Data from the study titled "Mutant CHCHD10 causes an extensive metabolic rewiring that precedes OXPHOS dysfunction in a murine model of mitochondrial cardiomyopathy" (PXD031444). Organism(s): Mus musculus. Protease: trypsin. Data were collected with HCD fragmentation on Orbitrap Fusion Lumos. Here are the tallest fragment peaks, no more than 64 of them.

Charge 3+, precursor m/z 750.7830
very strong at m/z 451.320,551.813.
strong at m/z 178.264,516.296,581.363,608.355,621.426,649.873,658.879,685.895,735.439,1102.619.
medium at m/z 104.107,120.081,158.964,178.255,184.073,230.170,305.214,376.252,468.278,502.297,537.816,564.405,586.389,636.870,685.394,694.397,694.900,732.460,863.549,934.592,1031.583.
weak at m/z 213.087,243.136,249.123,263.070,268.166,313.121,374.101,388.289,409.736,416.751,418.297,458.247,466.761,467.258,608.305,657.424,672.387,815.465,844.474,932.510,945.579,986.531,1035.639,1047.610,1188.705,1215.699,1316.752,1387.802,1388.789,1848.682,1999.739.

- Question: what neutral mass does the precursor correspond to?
  Applying (m/z − 1.00728) × 3 yields 2249.327 Da.

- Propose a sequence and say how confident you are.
  (tmtpro)-REVENVAITALEGLK(tmtpro)
Confidence: secure, 99%

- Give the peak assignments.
  451.32 → y1
564.41 → y2
621.43 → y3
863.55 → y5
934.59 → y6
1035.64 → y7
409.74 → b4^2
932.51 → b5
466.76 → b5^2
1031.58 → b6
516.30 → b6^2
1102.62 → b7
551.81 → b7^2
1215.70 → b8
608.36 → b8^2
1316.75 → b9
658.88 → b9^2
694.40 → b10^2
815.47 → b12^2
732.46 → y4-H2O
458.25 → b5-NH3^2
649.87 → b9-H2O^2
685.39 → b10-H2O^2
243.14 → internal LE
305.21 → intact tag
685.90 → b10-H2O^2+i
694.90 → b10^2+i

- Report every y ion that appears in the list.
  y1, y2, y3, y5, y6 and y7.